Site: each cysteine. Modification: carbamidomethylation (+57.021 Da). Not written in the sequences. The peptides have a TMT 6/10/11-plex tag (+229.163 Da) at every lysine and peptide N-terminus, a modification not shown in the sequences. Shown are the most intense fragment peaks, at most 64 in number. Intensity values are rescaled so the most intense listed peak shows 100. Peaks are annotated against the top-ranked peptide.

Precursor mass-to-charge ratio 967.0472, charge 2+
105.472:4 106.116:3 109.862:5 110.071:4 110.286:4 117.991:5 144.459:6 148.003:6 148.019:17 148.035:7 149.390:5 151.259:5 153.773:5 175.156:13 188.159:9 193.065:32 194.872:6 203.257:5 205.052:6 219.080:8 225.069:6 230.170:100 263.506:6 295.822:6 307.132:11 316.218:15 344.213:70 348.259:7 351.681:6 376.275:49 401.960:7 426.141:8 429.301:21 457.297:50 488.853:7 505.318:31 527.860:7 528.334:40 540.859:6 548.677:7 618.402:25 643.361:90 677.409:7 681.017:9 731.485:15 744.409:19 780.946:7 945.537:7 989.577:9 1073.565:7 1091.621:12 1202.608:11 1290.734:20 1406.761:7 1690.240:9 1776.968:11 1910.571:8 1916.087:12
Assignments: 376.275 is y1 +K, 505.318 is y2 +E, 618.402 is y3 +L, 731.485 is y4 +I, 989.577 is y6 +EE, 1290.734 is y9 +TVT, 344.213 is b1 +N, 457.297 is b2 +L, 528.334 is b3 +A, 643.361 is b4 +N[Deamidated], 744.409 is b5 +T, 1073.565 is b8 +VTE, 1202.608 is b9 +E, 316.218 is a1, 429.301 is a2, 230.170 is cleaved tag
Rank 1: NLAN[Deamidated]TVTEEILEK [0.99]
Modifications: deamidation on N4 | Molecular formula: C79[13C]8H147N17[15N]2O29 | Monoisotopic mass: 1932.0821 Da | Bonds covered: 11 of 12 | From protein: Heterogeneous nuclear ribonucleoprotein Q (Syncrip, Q7TMK9) | Location: 344-356

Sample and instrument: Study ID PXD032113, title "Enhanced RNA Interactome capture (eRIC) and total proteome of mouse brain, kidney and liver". Taxon: Mus musculus. Experimental condition: strain: C57BL/6J; genotype: wild type. For digestion, trypsin was used. Measurements were performed with Orbitrap Fusion Lumos as the instrument.